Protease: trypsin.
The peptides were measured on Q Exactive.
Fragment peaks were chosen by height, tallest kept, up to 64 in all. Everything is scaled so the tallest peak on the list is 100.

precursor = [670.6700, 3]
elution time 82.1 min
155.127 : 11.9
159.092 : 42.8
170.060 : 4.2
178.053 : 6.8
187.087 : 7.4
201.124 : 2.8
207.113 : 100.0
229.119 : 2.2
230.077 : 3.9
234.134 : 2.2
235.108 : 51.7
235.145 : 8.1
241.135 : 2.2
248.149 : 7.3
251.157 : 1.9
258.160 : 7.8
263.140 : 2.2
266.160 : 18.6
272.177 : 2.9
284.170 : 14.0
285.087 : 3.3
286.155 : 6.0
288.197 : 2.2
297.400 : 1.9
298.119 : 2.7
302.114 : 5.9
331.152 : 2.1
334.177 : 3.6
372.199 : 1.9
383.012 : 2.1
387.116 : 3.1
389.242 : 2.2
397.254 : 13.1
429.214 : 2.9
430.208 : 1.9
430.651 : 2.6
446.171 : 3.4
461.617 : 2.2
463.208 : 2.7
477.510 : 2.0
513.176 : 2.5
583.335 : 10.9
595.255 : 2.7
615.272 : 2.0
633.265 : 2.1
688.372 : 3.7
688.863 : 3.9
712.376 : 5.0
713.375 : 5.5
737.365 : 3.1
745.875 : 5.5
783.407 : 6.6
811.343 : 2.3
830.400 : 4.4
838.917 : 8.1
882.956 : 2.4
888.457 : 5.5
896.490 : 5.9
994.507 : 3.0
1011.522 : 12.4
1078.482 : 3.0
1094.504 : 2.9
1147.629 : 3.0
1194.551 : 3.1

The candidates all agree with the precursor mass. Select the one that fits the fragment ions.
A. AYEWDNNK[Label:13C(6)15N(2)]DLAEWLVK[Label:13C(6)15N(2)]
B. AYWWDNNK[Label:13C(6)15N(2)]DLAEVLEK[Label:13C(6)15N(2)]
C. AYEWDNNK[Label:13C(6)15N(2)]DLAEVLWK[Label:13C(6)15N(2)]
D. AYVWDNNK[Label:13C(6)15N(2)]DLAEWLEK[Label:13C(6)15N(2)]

Answer: D

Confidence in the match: firm
Interpreted peaks:
155.127: y1
284.170: y2
397.254: y3
583.335: y4
712.376: y5
783.407: y6
896.490: y7
1011.522: y8
1147.629: y9
688.372: y11++
745.875: y12++
838.917: y13++
888.457: y14++
235.108: b2
334.177: b3
266.160: y2-H2O
994.507: y8-NH3
737.365: y12-NH3++
830.400: y13-NH3++
207.113: a2
201.124: internal-DL-CO
229.119: internal-DL
230.077: internal-DN
235.145: internal-YV-CO
251.157: internal-NK[Label:13C(6)15N(2)]
258.160: internal-VW-CO
263.140: internal-YV
286.155: internal-VW
302.114: internal-WD
429.214: internal-EWL
159.092: imm. W